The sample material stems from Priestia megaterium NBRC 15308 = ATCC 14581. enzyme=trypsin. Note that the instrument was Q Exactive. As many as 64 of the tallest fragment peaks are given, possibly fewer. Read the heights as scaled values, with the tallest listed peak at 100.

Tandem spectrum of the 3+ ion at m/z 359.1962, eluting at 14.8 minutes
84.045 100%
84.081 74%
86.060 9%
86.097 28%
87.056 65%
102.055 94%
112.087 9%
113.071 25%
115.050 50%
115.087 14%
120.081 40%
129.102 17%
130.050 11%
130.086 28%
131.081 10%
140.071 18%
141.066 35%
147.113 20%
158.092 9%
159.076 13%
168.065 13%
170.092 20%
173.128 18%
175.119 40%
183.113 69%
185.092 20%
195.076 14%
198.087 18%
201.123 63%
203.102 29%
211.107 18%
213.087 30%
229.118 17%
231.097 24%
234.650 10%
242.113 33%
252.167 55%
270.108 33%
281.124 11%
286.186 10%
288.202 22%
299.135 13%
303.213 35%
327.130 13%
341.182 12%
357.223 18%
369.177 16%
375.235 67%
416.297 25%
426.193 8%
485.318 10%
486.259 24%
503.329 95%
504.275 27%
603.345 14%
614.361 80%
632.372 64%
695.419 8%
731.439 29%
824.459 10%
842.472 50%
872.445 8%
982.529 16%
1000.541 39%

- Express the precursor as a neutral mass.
  Using (m/z − 1.00728) × 3, the mass is 1074.567 Da.

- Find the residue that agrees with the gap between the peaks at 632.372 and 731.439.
  Here the gap is 99.067, a match for valine (V) with its residue mass of 99.068.

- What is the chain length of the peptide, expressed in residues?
  10 residues long.

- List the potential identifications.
  GGTEVESLRK
Match confidence: high
Lower-ranked matches: none in contention

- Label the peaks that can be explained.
  Imm-E-H2O 84.05
Imm-K-NH3 84.08
Imm-L/I 86.10
a2 87.06
Imm-E 102.06
Imm-R-NH3 112.09
b2 115.05
y1-H2O 129.10
y1-NH3 130.09
y1 147.11
b3-H2O 198.09
y4 2+ 252.17
y2-NH3 286.19
y2 303.21
b4-H2O 327.13
int SLR 357.22
y3 416.30
b5-H2O 426.19
y4-H2O 485.32
y4 503.33
y5-H2O 614.36
y5 632.37
y6 731.44
y7-H2O 842.47
y9-H2O 1000.54

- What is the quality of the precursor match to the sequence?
  The mass error is -0.2 ppm, as the calculated m/z is 359.1963.